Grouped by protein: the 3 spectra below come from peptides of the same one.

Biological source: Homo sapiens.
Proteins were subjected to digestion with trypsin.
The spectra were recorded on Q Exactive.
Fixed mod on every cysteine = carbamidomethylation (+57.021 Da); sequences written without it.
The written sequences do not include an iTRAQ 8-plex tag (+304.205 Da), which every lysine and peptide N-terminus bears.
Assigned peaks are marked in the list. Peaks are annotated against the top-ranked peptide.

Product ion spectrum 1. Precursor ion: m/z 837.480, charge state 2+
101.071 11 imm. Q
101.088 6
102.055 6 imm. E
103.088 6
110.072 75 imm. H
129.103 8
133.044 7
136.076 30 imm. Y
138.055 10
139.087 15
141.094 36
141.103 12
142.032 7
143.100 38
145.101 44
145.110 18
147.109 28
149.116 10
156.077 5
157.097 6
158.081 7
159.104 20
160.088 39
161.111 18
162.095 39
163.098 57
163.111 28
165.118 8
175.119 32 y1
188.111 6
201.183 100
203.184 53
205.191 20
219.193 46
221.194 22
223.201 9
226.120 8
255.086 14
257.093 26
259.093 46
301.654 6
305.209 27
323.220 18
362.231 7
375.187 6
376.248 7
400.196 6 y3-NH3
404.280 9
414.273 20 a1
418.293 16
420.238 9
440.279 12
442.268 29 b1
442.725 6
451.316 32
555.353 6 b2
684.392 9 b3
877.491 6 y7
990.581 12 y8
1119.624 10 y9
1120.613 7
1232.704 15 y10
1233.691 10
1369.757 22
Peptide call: HLEIIYAINQR
Probability correct: 0.99
Could also be: none close

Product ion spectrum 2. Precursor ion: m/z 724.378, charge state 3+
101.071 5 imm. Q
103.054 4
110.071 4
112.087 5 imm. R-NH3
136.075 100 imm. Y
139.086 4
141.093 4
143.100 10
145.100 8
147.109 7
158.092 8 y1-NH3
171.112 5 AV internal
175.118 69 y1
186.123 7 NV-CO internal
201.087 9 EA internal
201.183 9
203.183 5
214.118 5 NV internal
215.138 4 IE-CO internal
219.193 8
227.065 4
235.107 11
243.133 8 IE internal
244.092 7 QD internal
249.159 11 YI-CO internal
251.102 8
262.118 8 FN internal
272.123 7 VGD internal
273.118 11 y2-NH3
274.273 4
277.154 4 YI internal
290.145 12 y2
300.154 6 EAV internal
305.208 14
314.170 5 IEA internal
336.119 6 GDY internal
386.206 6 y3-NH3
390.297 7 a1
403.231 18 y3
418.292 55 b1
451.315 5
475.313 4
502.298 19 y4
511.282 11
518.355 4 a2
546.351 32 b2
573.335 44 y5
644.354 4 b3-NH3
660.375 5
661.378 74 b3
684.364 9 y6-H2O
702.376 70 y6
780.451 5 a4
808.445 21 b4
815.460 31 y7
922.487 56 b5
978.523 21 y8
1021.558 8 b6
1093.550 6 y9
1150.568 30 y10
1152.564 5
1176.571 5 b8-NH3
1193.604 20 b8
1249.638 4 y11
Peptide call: LQDFNVGDYIEAVLDR
Probability correct: 0.99
Could also be: none close

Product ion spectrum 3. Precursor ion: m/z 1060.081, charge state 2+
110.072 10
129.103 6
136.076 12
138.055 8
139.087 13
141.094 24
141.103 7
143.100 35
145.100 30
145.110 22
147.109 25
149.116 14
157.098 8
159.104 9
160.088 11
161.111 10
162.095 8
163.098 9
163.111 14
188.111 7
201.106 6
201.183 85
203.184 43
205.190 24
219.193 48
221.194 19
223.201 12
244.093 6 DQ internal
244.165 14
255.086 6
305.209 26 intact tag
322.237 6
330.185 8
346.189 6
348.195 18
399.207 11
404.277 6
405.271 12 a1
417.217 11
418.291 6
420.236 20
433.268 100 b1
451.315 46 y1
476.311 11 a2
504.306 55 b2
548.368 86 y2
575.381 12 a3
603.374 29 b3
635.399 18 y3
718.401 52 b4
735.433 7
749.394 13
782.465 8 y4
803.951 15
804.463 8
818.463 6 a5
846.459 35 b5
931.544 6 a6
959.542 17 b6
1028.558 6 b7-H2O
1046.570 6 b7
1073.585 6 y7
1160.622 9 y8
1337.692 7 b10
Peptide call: QAVDQISSGFFSPK
Probability correct: 0.99
Could also be: none close

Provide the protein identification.
Glycogen phosphorylase, brain form (PYGB, P11216).

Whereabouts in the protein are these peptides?
LQDFNVGDYIEAVLDR (255-270), HLEIIYAINQR (400-410), QAVDQISSGFFSPK (741-754).

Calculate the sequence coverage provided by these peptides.
Residue count: 41 covered of 843 total (5%).